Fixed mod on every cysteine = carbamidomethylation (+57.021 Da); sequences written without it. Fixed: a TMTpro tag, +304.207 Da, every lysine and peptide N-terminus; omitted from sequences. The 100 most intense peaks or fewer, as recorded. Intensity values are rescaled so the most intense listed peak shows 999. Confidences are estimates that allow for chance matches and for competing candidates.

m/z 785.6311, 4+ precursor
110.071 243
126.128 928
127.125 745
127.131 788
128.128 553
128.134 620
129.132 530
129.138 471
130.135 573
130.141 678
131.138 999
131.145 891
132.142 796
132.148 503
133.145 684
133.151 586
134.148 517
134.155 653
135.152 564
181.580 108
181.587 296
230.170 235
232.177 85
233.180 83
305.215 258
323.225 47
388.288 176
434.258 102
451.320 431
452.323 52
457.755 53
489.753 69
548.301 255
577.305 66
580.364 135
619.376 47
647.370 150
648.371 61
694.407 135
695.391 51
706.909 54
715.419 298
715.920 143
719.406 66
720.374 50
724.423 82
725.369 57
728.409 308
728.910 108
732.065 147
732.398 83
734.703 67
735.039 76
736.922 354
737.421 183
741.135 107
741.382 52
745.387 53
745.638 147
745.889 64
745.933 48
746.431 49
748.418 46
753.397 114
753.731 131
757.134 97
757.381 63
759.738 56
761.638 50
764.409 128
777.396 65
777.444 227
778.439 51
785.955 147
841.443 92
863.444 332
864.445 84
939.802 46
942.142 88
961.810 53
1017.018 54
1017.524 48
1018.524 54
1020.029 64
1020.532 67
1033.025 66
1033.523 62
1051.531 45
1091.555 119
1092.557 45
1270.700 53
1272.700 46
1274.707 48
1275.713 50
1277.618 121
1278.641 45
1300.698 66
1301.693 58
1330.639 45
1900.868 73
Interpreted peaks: 110.07 immonium H; 126.13 reporter; 127.13 reporter; 127.13 reporter; 128.13 reporter; 128.13 reporter; 129.13 reporter; 129.14 reporter; 130.14 reporter; 130.14 reporter; 131.14 reporter; 131.15 reporter; 132.14 reporter; 132.15 reporter; 133.15 reporter; 133.15 reporter; 134.15 reporter; 134.16 reporter; 135.15 reporter; 305.22 tag ion; 434.26 b1; 451.32 y1; 452.32 y1 isotope; 457.76 y5-CH4SO++; 489.75 y5++; 548.30 b2; 580.36 y2; 619.38 a3; 647.37 b3; 648.37 b3 isotope; 694.41 y3; 748.42 b4; 777.44 y4-CH4SO; 841.44 y4; 863.44 b5; 864.45 b5 isotope; 1091.56 b7; 1092.56 b7 isotope; 1277.62 b9
Candidate: ENVTDIDADKGS[Phospho]NNHM[Oxidation]NEK (confidence 90%)
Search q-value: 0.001
Source protein: Uncharacterized protein (PF3D7_1124300, Q8IIC0)
Protein positions: 222-240
Species: Plasmodium falciparum
Measured neutral mass: 3138.495 Da

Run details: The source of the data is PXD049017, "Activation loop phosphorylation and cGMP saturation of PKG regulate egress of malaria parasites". Species: Plasmodium falciparum 3D7. The sample: strain: 3D7; material: schizonts; treatment: compound 2 for 2 h then washout for 15 min; extract: phosphopeptides (SMOAC TiO2 and Fe-NTA), high pH reversed-phase fraction; tmt mix: PKG-GFP control, pkg T695A and pkg T695E lines (rapamycin treated), 3 biological x 2 technical replicates; fraction: 4. The protease used was trypsin. MS instrument: Orbitrap Eclipse | fragmentation: HCD.